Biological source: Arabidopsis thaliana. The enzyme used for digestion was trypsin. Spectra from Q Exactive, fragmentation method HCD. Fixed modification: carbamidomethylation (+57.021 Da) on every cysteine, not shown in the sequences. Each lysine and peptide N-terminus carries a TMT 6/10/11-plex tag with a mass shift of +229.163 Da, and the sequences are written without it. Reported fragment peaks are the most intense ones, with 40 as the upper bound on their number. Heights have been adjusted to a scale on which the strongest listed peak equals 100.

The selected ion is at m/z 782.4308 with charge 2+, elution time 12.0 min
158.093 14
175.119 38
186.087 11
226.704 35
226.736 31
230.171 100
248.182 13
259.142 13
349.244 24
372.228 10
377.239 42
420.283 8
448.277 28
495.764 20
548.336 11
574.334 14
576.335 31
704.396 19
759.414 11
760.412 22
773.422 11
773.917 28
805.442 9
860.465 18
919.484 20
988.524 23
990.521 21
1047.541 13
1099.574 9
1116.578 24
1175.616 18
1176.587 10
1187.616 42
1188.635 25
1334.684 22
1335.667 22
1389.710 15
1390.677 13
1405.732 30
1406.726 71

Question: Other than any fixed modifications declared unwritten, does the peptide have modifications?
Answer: No modifications to list.

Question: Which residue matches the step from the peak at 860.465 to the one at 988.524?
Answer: The spacing comes out at 128.059. That corresponds to glutamine (Q), residue mass 128.059.

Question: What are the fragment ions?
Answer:
* 230.17 = cleaved tag
* 1187.62 = y11
* 377.24 = b1
* 175.12 = y1
* 576.34 = b3
* 448.28 = b2
* 773.92 = precursor-17^2+
* 1188.64 = y11 isotope
* 1116.58 = y10
* 349.24 = a1
* 988.52 = y9
* 990.52 = b7
* 919.48 = b6
* 704.40 = b4
* 1175.62 = b9
* 860.47 = y8
* 574.33 = y5
* 158.09 = y1-17
* 1047.54 = b8
* 259.14 = y2-17
* 773.42 = precursor-18^2+
* 548.34 = a3
* 759.41 = y7
* 186.09 = int NA
* 372.23 = y3-17
* 805.44 = b5
* 420.28 = a2

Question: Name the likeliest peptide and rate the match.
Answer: {"FAQQTNAGQLTR": "near certain, 99%"}

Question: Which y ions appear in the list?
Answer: y1, y5, y7, y8, y9, y10 and y11.